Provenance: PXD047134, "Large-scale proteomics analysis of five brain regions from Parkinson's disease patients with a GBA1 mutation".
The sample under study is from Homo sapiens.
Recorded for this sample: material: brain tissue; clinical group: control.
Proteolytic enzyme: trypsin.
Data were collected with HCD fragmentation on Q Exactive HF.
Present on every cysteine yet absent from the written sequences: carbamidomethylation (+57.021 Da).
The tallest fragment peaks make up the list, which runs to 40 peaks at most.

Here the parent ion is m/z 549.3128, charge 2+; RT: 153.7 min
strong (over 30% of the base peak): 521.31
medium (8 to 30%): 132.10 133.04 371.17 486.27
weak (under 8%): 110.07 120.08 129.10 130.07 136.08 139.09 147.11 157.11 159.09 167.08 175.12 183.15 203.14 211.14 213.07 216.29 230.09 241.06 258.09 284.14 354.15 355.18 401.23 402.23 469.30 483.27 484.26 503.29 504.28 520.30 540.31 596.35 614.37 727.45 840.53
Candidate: CPLLKPWAL
Certainty: confident
Mods: only the fixed ones; Calculated monoisotopic mass: 1096.6103 Da; Mass error: +0.7 ppm; Cleavages seen: 7 of 8; Source protein: Fructose-bisphosphate aldolase A (ALDOA, P04075); Protein's organism: Homo sapiens; Precursor neutral mass: 1096.611 Da; Residues whose order the peaks leave open: P6-W7
Peak labels:
132.10 → y_1
133.04 → a_1
159.09 → imm(W)
203.14 → y_2
230.09 → a_2
258.09 → b_2
355.18 → internal PWA
371.17 → b_3
469.30 → y_8^2+
483.27 → internal KPWA
484.26 → b_4
486.27 → y_4
540.31 → prec-H2O^2+
614.37 → y_5
727.45 → y_6
840.53 → y_7